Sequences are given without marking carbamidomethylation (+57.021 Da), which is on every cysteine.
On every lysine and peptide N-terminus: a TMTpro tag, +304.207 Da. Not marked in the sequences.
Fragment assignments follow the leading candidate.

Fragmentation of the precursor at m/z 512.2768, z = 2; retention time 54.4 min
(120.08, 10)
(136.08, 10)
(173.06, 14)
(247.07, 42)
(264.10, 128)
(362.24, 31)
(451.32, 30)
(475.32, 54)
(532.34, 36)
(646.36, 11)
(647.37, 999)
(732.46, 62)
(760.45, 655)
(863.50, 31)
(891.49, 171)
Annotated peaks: {"264.10": "y2 +MN", "362.24": "b1 +G", "475.32": "b2 +L", "532.34": "b3 +G", "647.37": "b4 +D", "760.45": "b5 +I", "891.49": "b6 +M", "247.07": "y2-17", "732.46": "a5", "863.50": "a6", "173.06": "internal GD"}
Best hit: GLGDIMN
Estimated probability: 99%
Modified residues: only the fixed ones
Precursor error: -0.1 ppm
Explained intensity: 97%
Cleavages seen: 6 of 6
Order taken from the database: none

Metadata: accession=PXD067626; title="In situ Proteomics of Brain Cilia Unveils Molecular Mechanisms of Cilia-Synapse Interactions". The sample comes from Mus musculus. Sample details: extract: streptavidin-enriched biotinylated proteins; fraction: fraction 4. Protease for the digest: trypsin. Precursor fragmentation: HCD.